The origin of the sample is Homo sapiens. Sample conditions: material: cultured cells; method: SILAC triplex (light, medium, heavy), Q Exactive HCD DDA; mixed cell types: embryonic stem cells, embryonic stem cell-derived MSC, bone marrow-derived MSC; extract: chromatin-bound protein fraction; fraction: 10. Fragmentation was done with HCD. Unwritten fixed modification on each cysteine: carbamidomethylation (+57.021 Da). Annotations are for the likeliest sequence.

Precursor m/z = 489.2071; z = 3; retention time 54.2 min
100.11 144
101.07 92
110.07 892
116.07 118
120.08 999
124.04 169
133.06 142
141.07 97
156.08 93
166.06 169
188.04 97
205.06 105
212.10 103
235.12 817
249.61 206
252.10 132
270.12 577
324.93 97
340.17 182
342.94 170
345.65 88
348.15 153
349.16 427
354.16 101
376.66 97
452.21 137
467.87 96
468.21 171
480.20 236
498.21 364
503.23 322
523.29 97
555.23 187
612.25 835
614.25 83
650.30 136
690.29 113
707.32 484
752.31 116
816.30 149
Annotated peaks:
ion	m/z
imm H	110.07
imm F	120.08
y(1)	133.06
int GM(+15.99)	205.06
int NP	212.10
b(2)	235.12
y(4)++	249.61
y(2)	270.12
b(7)-NH3++	345.65
b(3)	349.16
b(7)++	354.16
precursor-CH4SO+++	467.87
y(4)-H2O	480.20
y(4)	498.21
b(5)	503.23
y(5)	555.23
y(6)	612.25
b(6)	650.30
b(7)	707.32
y(8)-CH4SO	752.31
y(8)	816.30
Candidate: PHNPGFGM(+15.99)GGPMHN
Confidence in the match: 0.99
Modified residues: oxidation on M8; Elemental formula: C62H88N20O18S2; Precursor mass error: -2.2 ppm; Species: Homo sapiens; Observed mass: 1464.599 Da; Stretches of unproven order: P1-H2, P4-G5, P11-M12